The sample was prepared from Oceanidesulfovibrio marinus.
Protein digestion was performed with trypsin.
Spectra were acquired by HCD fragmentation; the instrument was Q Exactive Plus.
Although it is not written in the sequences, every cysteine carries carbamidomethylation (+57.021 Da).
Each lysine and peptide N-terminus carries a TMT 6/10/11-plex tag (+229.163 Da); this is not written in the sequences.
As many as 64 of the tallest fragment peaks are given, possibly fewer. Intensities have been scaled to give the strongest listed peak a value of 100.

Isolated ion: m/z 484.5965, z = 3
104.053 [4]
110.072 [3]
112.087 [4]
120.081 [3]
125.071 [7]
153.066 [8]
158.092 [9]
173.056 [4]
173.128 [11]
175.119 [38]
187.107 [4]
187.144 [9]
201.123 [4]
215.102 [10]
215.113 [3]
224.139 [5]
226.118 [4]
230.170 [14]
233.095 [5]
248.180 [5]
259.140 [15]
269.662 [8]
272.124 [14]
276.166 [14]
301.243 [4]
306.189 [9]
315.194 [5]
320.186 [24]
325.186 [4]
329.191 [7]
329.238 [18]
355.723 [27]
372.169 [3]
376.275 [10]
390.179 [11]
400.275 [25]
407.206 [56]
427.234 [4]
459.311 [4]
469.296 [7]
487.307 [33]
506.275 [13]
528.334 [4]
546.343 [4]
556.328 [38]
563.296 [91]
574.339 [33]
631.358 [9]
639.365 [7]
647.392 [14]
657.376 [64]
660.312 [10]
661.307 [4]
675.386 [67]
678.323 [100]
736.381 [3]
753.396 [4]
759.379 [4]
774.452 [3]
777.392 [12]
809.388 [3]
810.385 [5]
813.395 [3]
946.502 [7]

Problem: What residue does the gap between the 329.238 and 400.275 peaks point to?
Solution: That is a gap of 71.037, so it matches alanine (A) (residue mass 71.037).

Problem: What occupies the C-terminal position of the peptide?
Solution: The residue is arginine (R).

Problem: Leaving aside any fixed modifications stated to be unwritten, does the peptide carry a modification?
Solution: The answer is no.

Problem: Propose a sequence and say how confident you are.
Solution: VASSTVDGVMTR, probability 0.99

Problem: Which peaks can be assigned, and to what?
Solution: imm(M) at 104.053 | imm(R-NH3) at 112.087 | y1-NH3 at 158.092 | internal-DG at 173.056 | internal-TV-CO at 173.128 | y1 at 175.119 | internal-VD-CO at 187.107 | internal-TV at 201.123 | internal-VD at 215.102 | intact tag at 230.170 | internal-MT at 233.095 | y2-NH3 at 259.140 | internal-VDG at 272.124 | y2 at 276.166 | a1 at 301.243 | b1 at 329.238 | y3-NH3 at 390.179 | b2 at 400.275 | y3 at 407.206 | a3 at 459.311 | b3-H2O at 469.296 | b3 at 487.307 | y4 at 506.275 | a4 at 546.343 | b4-H2O at 556.328 | y5 at 563.296 | b4 at 574.339 | a5 at 647.392 | b5-H2O at 657.376 | y6-H2O at 660.312 | b5 at 675.386 | y6 at 678.323 | y7-H2O at 759.379 | b6 at 774.452 | y7 at 777.392 | b8 at 946.502

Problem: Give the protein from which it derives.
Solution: CBS domain-containing protein (DQK91_06750, A0A6P1ZIB9), residues 89 to 100.